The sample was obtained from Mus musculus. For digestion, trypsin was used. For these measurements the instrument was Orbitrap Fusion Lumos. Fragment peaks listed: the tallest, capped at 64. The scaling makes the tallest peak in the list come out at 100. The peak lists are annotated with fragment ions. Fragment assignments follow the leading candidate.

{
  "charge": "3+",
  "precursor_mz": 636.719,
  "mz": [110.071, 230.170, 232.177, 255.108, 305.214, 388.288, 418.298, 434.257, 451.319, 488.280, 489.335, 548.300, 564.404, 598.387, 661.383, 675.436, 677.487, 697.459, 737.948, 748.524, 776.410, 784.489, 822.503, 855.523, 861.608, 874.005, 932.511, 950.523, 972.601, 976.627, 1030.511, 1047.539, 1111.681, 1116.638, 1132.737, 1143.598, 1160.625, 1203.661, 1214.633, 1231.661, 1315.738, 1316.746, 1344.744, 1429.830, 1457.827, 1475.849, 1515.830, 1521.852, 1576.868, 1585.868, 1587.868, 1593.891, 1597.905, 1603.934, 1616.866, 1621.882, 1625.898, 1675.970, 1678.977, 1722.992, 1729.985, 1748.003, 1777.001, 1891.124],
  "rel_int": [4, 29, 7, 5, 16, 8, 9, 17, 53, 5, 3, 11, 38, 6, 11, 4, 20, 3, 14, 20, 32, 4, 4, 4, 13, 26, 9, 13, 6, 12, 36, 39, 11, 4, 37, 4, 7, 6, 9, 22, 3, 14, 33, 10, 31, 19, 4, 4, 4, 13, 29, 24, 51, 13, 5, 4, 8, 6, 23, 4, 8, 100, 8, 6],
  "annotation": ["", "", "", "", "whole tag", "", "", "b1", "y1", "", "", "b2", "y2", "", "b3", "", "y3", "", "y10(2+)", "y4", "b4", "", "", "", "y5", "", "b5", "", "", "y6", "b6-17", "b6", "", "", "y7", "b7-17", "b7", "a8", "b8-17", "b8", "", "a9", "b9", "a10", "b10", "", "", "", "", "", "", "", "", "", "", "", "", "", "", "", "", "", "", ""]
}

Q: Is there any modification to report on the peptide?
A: Yes. Modification list: a TMTpro tag on the N-terminus and a TMTpro tag on K11.

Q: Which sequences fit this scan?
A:
- [+304.2071]-ENLDRDIALLK[+304.2071] (confident)

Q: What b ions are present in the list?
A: b1, b2, b3, b4, b5, b6, b7, b8, b9 and b10.